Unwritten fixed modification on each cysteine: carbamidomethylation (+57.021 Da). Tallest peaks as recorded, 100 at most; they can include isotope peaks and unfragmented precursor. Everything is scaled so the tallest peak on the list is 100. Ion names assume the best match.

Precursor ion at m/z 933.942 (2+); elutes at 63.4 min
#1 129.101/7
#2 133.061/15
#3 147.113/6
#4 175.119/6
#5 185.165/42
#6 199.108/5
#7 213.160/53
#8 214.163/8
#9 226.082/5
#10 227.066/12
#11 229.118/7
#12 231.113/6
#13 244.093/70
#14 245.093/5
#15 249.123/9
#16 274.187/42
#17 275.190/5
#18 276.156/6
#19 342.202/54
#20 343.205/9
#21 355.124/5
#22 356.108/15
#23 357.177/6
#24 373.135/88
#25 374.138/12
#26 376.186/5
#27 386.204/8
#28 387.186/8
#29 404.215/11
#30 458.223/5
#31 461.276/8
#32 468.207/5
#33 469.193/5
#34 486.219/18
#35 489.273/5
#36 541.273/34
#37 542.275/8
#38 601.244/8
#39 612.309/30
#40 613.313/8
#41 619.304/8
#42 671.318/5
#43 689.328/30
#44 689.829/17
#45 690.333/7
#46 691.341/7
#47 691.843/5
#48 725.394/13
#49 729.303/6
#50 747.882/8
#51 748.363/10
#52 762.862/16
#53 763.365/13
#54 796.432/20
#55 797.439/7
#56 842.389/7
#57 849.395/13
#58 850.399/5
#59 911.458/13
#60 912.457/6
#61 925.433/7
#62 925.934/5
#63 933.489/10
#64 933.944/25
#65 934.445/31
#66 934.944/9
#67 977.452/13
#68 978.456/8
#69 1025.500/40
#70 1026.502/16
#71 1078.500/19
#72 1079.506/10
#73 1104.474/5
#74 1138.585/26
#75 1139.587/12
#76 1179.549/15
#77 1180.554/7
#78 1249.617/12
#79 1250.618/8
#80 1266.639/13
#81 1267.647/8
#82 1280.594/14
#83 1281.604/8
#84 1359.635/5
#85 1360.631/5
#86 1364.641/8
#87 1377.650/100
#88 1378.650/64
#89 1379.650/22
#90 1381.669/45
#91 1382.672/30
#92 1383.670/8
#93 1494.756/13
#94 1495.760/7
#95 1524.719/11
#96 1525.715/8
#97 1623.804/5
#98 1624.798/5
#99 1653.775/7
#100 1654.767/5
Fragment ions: 129.101 [y1-H2O]; 147.113 [y1]; 226.082 [b2-H2O]; 227.066 [b2-NH3]; 229.118 [internal ID]; 244.093 [b2]; 245.093 [b2 13C]; 276.156 [y2]; 355.124 [b3-H2O]; 356.108 [b3-NH3]; 357.177 [internal IDQ]; 373.135 [b3]; 374.138 [b3 13C]; 386.204 [y3-H2O]; 387.186 [y3-NH3]; 404.215 [y3]; 458.223 [a4]; 468.207 [b4-H2O]; 469.193 [b4-NH3]; 486.219 [b4]; 541.273 [y4]; 542.275 [y4 13C]; 601.244 [b5]; 612.309 [y5]; 613.313 [y5 13C]; 725.394 [y6]; 729.303 [b6]; 747.882 [y13++]; 796.432 [y7]; 797.439 [y7 13C]; 842.389 [b7]; 911.458 [y8]; 912.457 [y8 13C]; 925.433 [precursor-NH3++]; 925.934 [precursor-NH3++ 13C]; 933.944 [precursor++]; 934.445 [precursor++ 13C]; 934.944 [precursor++ 13C2]; 1025.500 [y9]; 1026.502 [y9 13C]; 1138.585 [y10]; 1139.587 [y10 13C]; 1249.617 [y11-NH3]; 1250.618 [y11-NH3 13C]; 1266.639 [y11]; 1267.647 [y11 13C]; 1364.641 [y12-NH3]; 1381.669 [y12]; 1382.672 [y12 13C]; 1383.670 [y12 13C2]; 1494.756 [y13]; 1495.760 [y13 13C]; 1623.804 [y14]; 1624.798 [y14 13C]
Best candidate: DQEIDQLNDALAHQEK - very high, 99%
Share of listed intensity explained: 52%
Bonds covered: 14 of 15
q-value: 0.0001
Taxon: Giardia intestinalis
Observed mass: 1865.869 Da
Order taken from the database: D1-Q2
Probably mixed in: LVEFPTTTQTETEDVR, 2+, precursor 933.46. Ions: 175.119 [y1]; 213.160 [b2]; 274.187 [y2]; 342.202 [b3]; 489.273 [b4]; 619.304 [y5]; 849.395 [y7]; 977.452 [y8]; 1078.500 [y9]; 1179.549 [y10]; 1280.594 [y11]; 1377.650 [y12]; 1524.719 [y13]

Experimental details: This sample is of Giardia lamblia ATCC 50803 origin. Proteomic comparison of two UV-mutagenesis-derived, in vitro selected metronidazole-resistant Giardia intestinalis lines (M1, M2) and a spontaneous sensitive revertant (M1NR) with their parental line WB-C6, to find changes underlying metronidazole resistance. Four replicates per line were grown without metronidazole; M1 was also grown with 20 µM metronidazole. Experimental condition: material: trophozoite cells; medium: TYI-S-33; strain: WB-C6; genotype: parental, metronidazole sensitive. Cleavage enzyme: trypsin. How were the spectra acquired? On Q Exactive Plus, using HCD.